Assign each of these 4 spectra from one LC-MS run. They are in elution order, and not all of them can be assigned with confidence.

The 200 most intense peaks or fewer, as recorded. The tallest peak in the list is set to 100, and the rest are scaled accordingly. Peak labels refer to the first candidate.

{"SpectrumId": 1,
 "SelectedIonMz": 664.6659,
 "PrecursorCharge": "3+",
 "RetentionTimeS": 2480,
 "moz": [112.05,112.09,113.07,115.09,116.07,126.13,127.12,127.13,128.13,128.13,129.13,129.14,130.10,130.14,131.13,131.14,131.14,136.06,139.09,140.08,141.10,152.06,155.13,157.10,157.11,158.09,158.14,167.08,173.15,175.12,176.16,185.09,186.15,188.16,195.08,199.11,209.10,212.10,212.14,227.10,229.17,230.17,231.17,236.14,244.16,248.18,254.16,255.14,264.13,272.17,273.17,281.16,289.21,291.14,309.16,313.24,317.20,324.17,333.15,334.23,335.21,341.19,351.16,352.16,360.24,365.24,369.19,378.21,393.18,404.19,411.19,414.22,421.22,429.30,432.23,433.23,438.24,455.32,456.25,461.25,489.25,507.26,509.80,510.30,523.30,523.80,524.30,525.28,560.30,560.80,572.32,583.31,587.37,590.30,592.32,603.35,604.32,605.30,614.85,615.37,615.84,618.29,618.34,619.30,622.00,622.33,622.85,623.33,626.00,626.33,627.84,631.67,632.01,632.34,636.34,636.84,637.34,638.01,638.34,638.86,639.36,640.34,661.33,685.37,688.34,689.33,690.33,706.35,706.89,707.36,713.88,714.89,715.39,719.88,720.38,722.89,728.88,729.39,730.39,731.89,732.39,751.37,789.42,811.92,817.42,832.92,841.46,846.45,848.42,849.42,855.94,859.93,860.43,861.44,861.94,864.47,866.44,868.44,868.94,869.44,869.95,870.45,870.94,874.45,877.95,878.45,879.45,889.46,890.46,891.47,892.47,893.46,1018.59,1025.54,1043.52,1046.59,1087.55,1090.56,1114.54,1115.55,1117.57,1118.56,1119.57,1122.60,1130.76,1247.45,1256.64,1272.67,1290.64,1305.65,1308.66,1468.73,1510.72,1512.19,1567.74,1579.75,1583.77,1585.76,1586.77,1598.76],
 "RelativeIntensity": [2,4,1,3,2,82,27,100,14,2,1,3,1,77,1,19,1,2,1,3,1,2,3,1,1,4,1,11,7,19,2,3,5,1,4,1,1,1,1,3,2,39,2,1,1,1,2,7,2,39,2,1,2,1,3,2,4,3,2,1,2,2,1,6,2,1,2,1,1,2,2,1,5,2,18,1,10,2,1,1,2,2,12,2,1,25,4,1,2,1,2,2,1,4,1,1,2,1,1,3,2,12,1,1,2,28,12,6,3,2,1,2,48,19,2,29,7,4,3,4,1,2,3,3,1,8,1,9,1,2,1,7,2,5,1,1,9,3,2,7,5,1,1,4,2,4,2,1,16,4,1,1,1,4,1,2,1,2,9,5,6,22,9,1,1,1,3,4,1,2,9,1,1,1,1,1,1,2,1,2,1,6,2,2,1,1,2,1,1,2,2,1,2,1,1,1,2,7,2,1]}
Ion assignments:
* 175.12 = y1 +R
* 272.17 = y2 +P
* 317.20 = b1 +[TMT6plex]-S
* 432.23 = b2 +D
* 489.25 = b3 +G
* 618.29 = b4 +E
* 689.33 = b5 +A
* 1046.59 = b6 +K[TMT6plex]
* 523.80 = b6^2
* 572.32 = b7^2 +P
* 1272.67 = b8 +E
* 636.84 = b8^2
* 685.37 = b9^2 +P
* 728.88 = b10^2 +S
* 157.11 = y1-18
* 158.09 = y1-17
* 254.16 = y2-18
* 255.14 = y2-17
* 341.19 = y3-98
* 438.24 = y4-98
* 525.28 = y5-98
* 622.33 = y6-98
* 751.37 = y7-98
* 848.42 = y8-98
* 603.35 = y9-98^2
* 638.86 = y10-98^2
* 731.89 = y12-98^2
* 414.22 = b2-18
* 627.84 = b8-18^2
* 719.88 = b10-18^2
* 811.92 = b12-98^2
* 289.21 = a1
* 461.25 = a3
* 590.30 = a4
* 661.33 = a5
* 1018.59 = a6
* 632.01 = parent-98^3
* 157.10 = internal-PS-28
* 167.08 = internal-PS-18
* 185.09 = internal-PS
* 199.11 = internal-PE-28
* 227.10 = internal-PE
* 411.19 = internal-PEPS
* 429.30 = internal-AK[TMT6plex]
* 455.32 = internal-K[TMT6plex]P
* 615.37 = internal-GEAK[TMT6plex]
* 112.09 = immonium R-17
* 230.17 = whole tag
* 126.13 = tag reporter
* 127.12 = tag reporter
* 127.13 = tag reporter
* 128.13 = tag reporter
* 128.13 = tag reporter
* 129.13 = tag reporter
* 129.14 = tag reporter
* 130.14 = tag reporter
* 131.13 = tag reporter
* 131.14 = tag reporter
* 131.14 = tag reporter
* 231.17 = whole tag M+1
* 273.17 = y2 M+1
* 433.23 = b2 M+1
* 524.30 = b6^2 M+1
* 619.30 = b4 M+1
* 623.33 = y6-98 M+1
* 632.34 = parent-98^3 M+1
* 637.34 = b8^2 M+1
* 639.36 = y10-98^2 M+1
* 690.33 = b5 M+1
* 720.38 = b10-18^2 M+1
* 729.39 = b10^2 M+1
* 732.39 = y12-98^2 M+1
* 849.42 = y8-98 M+1
Proposed sequence: [TMT6plex]-SDGEAK[TMT6plex]PEPSPS[Phospho]PR
Chance of being right: 0.98
Other possibilities: none
Mass error: -0.4 ppm
Backbone bonds with an ion: 12 of 13
Protein match: DNA (cytosine-5)-methyltransferase 1 (DNMT1, P26358)
Location: 143-156
Organism: Homo sapiens
Residues whose order the peaks leave open: P11-S12

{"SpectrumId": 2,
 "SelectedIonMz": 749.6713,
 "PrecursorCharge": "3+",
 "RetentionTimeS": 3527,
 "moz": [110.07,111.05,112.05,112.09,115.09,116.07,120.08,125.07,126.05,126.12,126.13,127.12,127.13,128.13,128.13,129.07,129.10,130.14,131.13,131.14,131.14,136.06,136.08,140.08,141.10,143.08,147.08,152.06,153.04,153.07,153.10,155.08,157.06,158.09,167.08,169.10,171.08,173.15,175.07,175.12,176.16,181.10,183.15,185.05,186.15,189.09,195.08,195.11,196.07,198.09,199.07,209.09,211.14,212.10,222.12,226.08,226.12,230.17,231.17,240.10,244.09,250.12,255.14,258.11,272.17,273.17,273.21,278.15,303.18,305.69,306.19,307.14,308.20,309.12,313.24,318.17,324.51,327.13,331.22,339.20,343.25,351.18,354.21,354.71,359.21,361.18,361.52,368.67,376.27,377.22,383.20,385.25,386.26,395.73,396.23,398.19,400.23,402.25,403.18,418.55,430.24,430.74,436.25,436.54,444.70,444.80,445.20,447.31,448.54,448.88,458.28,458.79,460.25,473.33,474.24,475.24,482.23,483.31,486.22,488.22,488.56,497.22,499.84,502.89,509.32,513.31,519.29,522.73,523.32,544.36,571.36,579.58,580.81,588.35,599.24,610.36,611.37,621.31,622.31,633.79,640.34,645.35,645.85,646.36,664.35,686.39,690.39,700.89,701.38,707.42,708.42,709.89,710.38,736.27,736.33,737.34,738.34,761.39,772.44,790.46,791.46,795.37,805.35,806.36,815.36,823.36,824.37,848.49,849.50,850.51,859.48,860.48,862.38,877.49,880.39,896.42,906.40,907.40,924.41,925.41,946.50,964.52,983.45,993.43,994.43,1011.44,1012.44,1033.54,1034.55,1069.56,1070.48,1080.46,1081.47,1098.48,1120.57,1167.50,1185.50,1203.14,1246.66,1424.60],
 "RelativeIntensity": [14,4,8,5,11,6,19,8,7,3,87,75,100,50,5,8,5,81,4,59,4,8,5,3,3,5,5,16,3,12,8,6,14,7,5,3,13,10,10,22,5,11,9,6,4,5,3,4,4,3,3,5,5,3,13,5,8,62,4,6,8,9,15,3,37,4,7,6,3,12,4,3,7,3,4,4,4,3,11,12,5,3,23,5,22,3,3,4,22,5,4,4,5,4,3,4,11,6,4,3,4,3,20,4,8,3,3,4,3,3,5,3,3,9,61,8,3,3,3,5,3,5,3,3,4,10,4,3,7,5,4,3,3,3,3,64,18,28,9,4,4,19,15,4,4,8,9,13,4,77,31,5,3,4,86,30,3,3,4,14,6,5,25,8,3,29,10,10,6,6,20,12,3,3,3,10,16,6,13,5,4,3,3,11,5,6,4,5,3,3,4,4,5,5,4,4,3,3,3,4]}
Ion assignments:
* 175.12 = y1 +R
* 272.17 = y2 +P
* 400.23 = y3 +Q
* 513.31 = y4 +L
* 610.36 = y5 +P
* 305.69 = y5^2
* 707.42 = y6 +P
* 354.21 = y6^2
* 359.21 = b1 +[TMT6plex]-E
* 474.24 = b2 +D
* 621.31 = b3 +F
* 736.33 = b4 +D
* 823.36 = b5 +S
* 924.41 = b6 +T
* 1011.44 = b7 +S
* 1098.48 = b8 +S
* 1185.50 = b9 +S
* 158.09 = y1-17
* 255.14 = y2-17
* 383.20 = y3-17
* 690.39 = y6-17
* 790.46 = y7-98
* 395.73 = y7-98^2
* 877.49 = y8-98
* 964.52 = y9-98
* 805.35 = b5-18
* 906.40 = b6-18
* 993.43 = b7-18
* 1080.46 = b8-18
* 1167.50 = b9-18
* 331.22 = a1
* 795.37 = a5
* 896.42 = a6
* 983.45 = a7
* 1070.48 = a8
* 147.08 = internal-SS-28
* 157.06 = internal-SS-18
* 171.08 = internal-ST-18
* 175.07 = internal-SS
* 183.15 = internal-PL-28
* 189.09 = internal-ST
* 195.11 = internal-PP
* 211.14 = internal-PL
* 226.12 = internal-QP
* 308.20 = internal-PPL
* 339.20 = internal-PLQ
* 436.25 = internal-PPLQ
* 112.09 = immonium R-17
* 120.08 = immonium F
* 230.17 = whole tag
* 126.12 = tag reporter
* 126.13 = tag reporter
* 127.12 = tag reporter
* 127.13 = tag reporter
* 128.13 = tag reporter
* 128.13 = tag reporter
* 130.14 = tag reporter
* 131.13 = tag reporter
* 131.14 = tag reporter
* 131.14 = tag reporter
* 231.17 = whole tag M+1
* 273.17 = y2 M+1
* 306.19 = y5^2 M+1
* 354.71 = y6^2 M+1
* 396.23 = y7-98^2 M+1
* 475.24 = b2 M+1
* 611.37 = y5 M+1
* 622.31 = b3 M+1
* 708.42 = y6 M+1
* 737.34 = b4 M+1
* 738.34 = b4 M+2
* 791.46 = y7-98 M+1
* 806.36 = b5-18 M+1
* 824.37 = b5 M+1
* 907.40 = b6-18 M+1
* 925.41 = b6 M+1
* 994.43 = b7-18 M+1
* 1012.44 = b7 M+1
* 1081.47 = b8-18 M+1
Proposed sequence: [TMT6plex]-EDFDSTSSSSST[Phospho]PPLQPR
Chance of being right: 0.85
Other possibilities: [TMT6plex]-EDFDSTSSSSS[Phospho]TPPLQPR (0.05); [TMT6plex]-EDFDSTSSSS[Phospho]STPPLQPR (0.05)
Mass error: -1.0 ppm
Backbone bonds with an ion: 15 of 17
Protein match: Cullin-4B (CUL4B, Q13620)
Location: 74-91
Organism: Homo sapiens
Residues whose order the peaks leave open: S10-T12

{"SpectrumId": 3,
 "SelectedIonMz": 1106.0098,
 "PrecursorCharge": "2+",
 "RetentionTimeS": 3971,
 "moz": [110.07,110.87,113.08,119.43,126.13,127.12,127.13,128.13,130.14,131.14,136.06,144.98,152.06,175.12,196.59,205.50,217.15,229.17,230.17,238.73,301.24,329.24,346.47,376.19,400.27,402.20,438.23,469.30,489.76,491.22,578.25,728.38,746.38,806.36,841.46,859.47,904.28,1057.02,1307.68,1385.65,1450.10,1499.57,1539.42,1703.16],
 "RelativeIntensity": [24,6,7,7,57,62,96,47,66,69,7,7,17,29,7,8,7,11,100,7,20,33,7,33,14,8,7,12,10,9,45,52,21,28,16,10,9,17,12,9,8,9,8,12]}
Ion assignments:
* 175.12 = y1 +R
* 376.19 = y3 +SN
* 491.22 = y4 +D
* 578.25 = y5 +S
* 806.36 = y7 +ID
* 1385.65 = y12
* 329.24 = b1 +[TMT6plex]-V
* 400.27 = b2 +A
* 469.30 = b3-98
* 728.38 = b6-98
* 841.46 = b7-98
* 1307.68 = b11-98
* 301.24 = a1
* 1057.02 = parent-98^2
* 110.07 = immonium H
* 230.17 = whole tag
* 126.13 = tag reporter
* 127.12 = tag reporter
* 127.13 = tag reporter
* 128.13 = tag reporter
* 130.14 = tag reporter
* 131.14 = tag reporter
Proposed sequence: [TMT6plex]-VAS[Phospho]GSDLHLTDIDSDSNR
Chance of being right: 0.75
Other possibilities: [TMT6plex]-VASGS[Phospho]DLHLTDIDSDSNR (0.15)
Protein match: Unconventional myosin-XVIIIa (MYO18A, Q92614)
Location: 70-87
Organism: Homo sapiens

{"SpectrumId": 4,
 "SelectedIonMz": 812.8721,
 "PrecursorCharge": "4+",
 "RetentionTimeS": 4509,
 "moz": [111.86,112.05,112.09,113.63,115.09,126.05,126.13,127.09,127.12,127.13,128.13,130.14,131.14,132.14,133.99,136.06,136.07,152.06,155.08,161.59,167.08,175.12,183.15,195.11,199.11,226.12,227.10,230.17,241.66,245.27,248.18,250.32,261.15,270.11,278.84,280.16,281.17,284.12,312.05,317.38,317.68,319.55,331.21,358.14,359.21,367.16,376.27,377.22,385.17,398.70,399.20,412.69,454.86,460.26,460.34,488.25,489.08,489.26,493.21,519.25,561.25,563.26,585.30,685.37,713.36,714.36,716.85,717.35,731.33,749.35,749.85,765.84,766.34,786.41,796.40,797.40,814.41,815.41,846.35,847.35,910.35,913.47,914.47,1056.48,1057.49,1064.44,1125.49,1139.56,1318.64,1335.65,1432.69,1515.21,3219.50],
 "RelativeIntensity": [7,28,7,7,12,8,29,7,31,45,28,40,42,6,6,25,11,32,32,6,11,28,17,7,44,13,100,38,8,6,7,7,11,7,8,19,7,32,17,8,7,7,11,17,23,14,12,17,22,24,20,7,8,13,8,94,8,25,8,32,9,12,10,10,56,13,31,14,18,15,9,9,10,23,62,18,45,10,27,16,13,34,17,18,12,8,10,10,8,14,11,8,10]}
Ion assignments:
* 175.12 = y1 +R
* 519.25 = y4 +SQE
* 910.35 = y7 +DM[Oxidation]E
* 359.21 = b1 +[TMT6plex]-E
* 488.25 = b2 +E
* 585.30 = b3 +P
* 713.36 = b4 +Q
* 913.47 = b6 +TV
* 1139.56 = b8 +PE
* 731.33 = y6-64
* 846.35 = y7-64
* 1056.48 = y9-64
* 796.40 = b5-18
* 331.21 = a1
* 460.26 = a2
* 284.12 = internal-PGE
* 358.14 = internal-PEM
* 385.17 = internal-PGET
* 112.09 = immonium R-17
* 230.17 = whole tag
* 126.13 = tag reporter
* 127.12 = tag reporter
* 127.13 = tag reporter
* 128.13 = tag reporter
* 130.14 = tag reporter
* 131.14 = tag reporter
* 132.14 = tag reporter M+1
* 489.26 = b2 M+1
* 714.36 = b4 M+1
* 797.40 = b5-18 M+1
* 847.35 = y7-64 M+1
* 914.47 = b6 M+1
* 1057.49 = y9-64 M+1
Proposed sequence: [TMT6plex]-EEPQTVPEMPGETPPLS[Phospho]PIDM[Oxidation]ESQER
Chance of being right: 0.50
Other possibilities: [TMT6plex]-EEPQTVPEMPGET[Phospho]PPLSPIDM[Oxidation]ESQER (0.40)
Protein match: Transcription factor Jun (JUN, P05412)
Location: 227-252
Organism: Homo sapiens

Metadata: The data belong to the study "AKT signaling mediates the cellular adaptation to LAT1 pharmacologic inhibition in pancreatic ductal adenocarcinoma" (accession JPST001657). This one is from Homo sapiens. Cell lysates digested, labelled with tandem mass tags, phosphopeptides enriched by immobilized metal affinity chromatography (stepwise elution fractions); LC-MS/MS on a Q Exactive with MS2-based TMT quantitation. Digestion was done with trypsin. Acquisition instrument: Q Exactive.